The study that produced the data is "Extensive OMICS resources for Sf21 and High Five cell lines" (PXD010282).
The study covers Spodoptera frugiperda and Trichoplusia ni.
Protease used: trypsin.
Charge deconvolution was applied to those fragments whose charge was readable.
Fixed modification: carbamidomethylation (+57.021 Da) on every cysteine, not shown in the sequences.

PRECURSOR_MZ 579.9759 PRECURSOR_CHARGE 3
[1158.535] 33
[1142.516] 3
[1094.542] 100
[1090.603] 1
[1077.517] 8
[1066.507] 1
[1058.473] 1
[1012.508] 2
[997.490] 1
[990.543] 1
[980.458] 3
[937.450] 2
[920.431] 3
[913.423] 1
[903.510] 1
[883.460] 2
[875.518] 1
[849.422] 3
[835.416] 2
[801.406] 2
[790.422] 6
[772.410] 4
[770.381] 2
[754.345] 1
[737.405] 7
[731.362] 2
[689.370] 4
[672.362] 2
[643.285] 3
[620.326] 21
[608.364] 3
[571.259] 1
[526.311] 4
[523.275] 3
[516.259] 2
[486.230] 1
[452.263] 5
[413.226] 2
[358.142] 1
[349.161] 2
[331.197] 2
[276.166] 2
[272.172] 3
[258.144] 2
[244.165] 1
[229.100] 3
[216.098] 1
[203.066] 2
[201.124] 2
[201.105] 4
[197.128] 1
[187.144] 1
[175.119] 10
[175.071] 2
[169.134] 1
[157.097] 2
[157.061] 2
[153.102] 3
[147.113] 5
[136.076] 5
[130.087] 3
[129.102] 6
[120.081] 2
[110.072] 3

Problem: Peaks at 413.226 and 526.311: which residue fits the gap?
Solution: Observed difference: 113.085. Matching residue: leucine or isoleucine (L/I). Residue mass: 113.084.

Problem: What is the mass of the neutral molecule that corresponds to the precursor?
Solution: Applying (m/z − 1.00728) × 3 yields 1736.906 Da.

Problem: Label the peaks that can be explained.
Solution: 175.119 -> y1, 272.172 -> y2, 523.275 -> y5, 620.326 -> y6, 835.416 -> y8, 413.226 -> b3, 526.311 -> b4, 689.370 -> b5, 790.422 -> b6, 903.510 -> b7, 990.543 -> b8, 731.362 -> y7-NH3, 772.410 -> b6-H2O, 349.161 -> internal PGGH, 110.072 -> immonium H, 136.076 -> immonium Y

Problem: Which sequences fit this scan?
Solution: RQQIYTLSQPGGHPR
Est. probability: 99%

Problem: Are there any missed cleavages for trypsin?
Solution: The peptide has 1, after R1.